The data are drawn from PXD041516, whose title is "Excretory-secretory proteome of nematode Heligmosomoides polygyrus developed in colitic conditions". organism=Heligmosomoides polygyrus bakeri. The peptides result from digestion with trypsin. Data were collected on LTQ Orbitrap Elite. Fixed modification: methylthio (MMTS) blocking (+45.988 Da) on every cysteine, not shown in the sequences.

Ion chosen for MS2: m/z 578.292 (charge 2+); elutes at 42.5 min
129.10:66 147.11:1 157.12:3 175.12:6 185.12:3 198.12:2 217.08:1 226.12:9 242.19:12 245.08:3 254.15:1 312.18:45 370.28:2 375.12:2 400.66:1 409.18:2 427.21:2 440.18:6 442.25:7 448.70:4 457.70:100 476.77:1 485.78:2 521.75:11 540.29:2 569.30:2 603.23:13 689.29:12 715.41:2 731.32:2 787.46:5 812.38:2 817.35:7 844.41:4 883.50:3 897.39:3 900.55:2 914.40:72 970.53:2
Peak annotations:
* 175.12 = y1+ +R
* 312.18 = y2+ +H
* 427.21 = y3+ +D
* 540.29 = y4+ +L
* 689.29 = y5+ +C
* 817.35 = y6+ +Q
* 409.18 = y6++
* 914.40 = y7+ +P
* 457.70 = y7++
* 521.75 = y8++ +K
* 242.19 = b2+ +LK
* 844.41 = b7+
* 400.66 = y6-NH3++
* 448.70 = y7-H2O++
* 226.12 = int. PQ
* 375.12 = int. PQC
* 603.23 = int. PQCLD
Likeliest peptide: LKPQCLDHR
Probability: 0.99
Also possible: none
Elemental formula: C48H82N16O13S2
Explained intensity: 71%
Bonds covered: 8 of 8
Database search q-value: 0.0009
Source protein: ShKT domain-containing protein (HPBE_LOCUS22048, A0A3P8D883)
Taxon: Heligmosomoides polygyrus
Order not shown by the fragments: none